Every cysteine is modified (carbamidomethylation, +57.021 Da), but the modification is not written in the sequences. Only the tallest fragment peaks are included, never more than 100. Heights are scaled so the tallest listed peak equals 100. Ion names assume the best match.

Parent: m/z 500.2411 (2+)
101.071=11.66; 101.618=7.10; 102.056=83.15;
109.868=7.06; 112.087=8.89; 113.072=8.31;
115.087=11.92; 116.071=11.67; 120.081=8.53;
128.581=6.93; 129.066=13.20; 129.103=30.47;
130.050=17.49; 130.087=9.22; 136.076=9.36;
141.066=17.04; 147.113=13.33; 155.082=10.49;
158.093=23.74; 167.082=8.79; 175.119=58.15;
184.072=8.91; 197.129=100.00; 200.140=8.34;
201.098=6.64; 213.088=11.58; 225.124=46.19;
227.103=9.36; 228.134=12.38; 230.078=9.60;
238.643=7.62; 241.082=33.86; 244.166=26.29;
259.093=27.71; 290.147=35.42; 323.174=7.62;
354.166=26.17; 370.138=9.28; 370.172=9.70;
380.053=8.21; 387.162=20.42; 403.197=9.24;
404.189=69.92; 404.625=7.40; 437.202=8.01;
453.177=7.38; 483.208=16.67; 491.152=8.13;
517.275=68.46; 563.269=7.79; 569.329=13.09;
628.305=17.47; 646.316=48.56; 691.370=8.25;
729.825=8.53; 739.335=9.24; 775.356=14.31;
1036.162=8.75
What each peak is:
175.12: y1 +R
290.15: y2 +D
404.19: y3 +N
517.28: y4 +L
646.32: y5 +E
775.36: y6 +E
225.12: b2 +(-17.03)-QL
354.17: b3 +E
483.21: b4 +E
158.09: y1-NH3
387.16: y3-NH3
628.31: y5-H2O
197.13: a2
200.14: internal LN-CO
228.13: internal LN
230.08: internal ND
241.08: internal EE-H2O
259.09: internal EE
101.07: immonium Q
102.06: immonium E
112.09: immonium R-NH3
Putative IDs:
  (-17.03)-QLEELNDR (0.99)
PTMs: cyclisation to pyroglutamate on the N-terminus; Elemental formula: C41H66N12O17; Calculated monoisotopic mass: 998.4669 Da; Mass error: +0.8 ppm; Explained intensity: 65%; Bond coverage: 6 of 7; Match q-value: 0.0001; From protein: BMA-MYO-3 (Bma-myo-3, A0A1P6BIP7); Position in protein: 932-939; Measured neutral mass: 998.468 Da

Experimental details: Species sampled: Brugia malayi. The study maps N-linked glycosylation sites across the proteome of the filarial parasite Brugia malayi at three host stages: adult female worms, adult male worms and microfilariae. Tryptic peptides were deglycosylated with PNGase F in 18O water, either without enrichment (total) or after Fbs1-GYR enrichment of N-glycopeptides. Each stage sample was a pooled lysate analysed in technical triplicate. Peptides were generated by digestion with trypsin. For these measurements the instrument was Q Exactive.